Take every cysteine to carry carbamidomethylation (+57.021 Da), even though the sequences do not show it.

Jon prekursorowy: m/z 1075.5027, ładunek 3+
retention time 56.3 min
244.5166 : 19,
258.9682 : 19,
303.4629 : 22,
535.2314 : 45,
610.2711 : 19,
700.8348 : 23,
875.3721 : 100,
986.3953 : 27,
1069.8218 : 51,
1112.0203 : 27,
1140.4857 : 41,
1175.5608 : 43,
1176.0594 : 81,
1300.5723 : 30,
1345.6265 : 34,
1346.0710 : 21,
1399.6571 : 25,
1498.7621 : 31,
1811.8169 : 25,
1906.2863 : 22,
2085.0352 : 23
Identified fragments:
ion	m/z
y5	535.2314
y8 +PQD	875.3721
y10 +HQ	1140.4857
b11	1300.5723
b12 +V	1399.6571
b19	2085.0352
b21++ +HQ	1175.5608
b24++ +PQD	1345.6265
y9-NH3	986.3953
prec-NH3+++	1069.8218
b21++ iso1	1176.0594
Peptide call: AEIESNLEREEVVQGQTTAHQPQDGDESK
Assignment confidence: weak
Precursor neutral mass: 3223.486 Da

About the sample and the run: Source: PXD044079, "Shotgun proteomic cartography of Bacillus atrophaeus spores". Sample origin: Bacillus atrophaeus ATCC 9372. The sample: strain: ATCC 9372; material: spores; extract: SDS-PAGE single band, trypsin digest. The digest was prepared with trypsin. Instrument of acquisition: Q Exactive HF.